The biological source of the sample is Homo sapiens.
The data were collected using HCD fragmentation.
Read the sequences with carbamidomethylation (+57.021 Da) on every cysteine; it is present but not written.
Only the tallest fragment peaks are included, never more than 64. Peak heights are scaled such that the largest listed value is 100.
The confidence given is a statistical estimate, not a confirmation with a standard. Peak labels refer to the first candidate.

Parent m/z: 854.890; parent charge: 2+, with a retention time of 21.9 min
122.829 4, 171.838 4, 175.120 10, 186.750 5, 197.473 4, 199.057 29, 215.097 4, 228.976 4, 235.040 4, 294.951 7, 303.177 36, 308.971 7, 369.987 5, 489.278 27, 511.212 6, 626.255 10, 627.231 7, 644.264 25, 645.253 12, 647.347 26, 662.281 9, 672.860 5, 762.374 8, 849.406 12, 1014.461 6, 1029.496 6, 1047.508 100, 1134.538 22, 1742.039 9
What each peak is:
  175.12 y1 +R
  303.18 y2 +Q
  489.28 y4 +SV
  647.35 y6 +SA
  762.37 y7 +D
  849.41 y8 +S
  1047.51 y10 +PT
  1134.54 y11 +S
  1029.50 y10-H2O
  644.26 b8-H2O
  645.25 b8-NH3
Sequences that fit: {"GTASGSNSPTSDSASVQR": "90%"}
Source protein: AN1-type zinc finger protein 5 (ZFAND5, O76080)
Observed mass: 1707.765 Da
Order not shown by the fragments: G1-N7, P9-T10, S13-A14, S15-V16